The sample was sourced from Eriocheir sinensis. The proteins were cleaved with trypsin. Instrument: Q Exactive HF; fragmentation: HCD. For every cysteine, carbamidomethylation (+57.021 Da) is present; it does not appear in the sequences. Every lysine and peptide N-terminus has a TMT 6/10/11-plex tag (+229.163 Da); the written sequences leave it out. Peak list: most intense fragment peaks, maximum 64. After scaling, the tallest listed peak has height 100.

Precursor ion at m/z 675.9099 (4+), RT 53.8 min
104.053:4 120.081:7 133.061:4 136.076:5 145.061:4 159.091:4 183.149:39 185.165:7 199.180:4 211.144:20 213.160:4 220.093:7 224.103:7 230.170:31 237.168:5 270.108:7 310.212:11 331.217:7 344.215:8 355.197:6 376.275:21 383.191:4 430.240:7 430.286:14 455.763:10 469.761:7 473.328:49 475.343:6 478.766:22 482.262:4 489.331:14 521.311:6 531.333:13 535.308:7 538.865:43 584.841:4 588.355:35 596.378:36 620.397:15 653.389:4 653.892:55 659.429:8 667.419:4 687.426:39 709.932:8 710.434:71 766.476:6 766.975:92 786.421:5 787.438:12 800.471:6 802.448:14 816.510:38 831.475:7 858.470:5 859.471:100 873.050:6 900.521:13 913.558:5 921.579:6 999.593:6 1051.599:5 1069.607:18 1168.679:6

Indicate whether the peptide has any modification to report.
Yes, the following: deamidation on N6.

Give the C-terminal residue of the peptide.
Lysine, i.e. K.

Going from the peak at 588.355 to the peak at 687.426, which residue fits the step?
The difference is 99.071, which corresponds to valine (V), residue mass 99.068.

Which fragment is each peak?
120.081 (immonium F); 183.149 (internal-PL-CO); 185.165 (internal-LV-CO); 211.144 (internal-PL); 213.160 (internal-LV); 230.170 (cleaved tag); 237.168 (y2++); 270.108 (internal-N[+0.9840]GP); 310.212 (internal-PLV); 331.217 (b1); 376.275 (y1); 383.191 (internal-N[+0.9840]GPL); 430.286 (b2); 473.328 (y2); 489.331 (y4++); 531.333 (b3); 538.865 (y5++); 588.355 (b4); 596.378 (y6++); 620.397 (y3); 653.892 (y7++); 659.429 (a5); 687.426 (b5); 710.434 (y8++); 766.975 (y9++); 802.448 (b6); 816.510 (y10++); 831.475 (a7); 859.471 (b7); 873.050 (y11++); 921.579 (y12++); 1051.599 (b9-H2O); 1069.607 (b9); 1168.679 (b10)

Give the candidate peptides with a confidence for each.
TVTGVN[+0.9840]GPLVILDDVKFPK
Probability correct: 99%
Close rivals: n/a

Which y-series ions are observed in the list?
y1, y2, y3, y4, y5, y6, y7, y8, y9, y10, y11 and y12.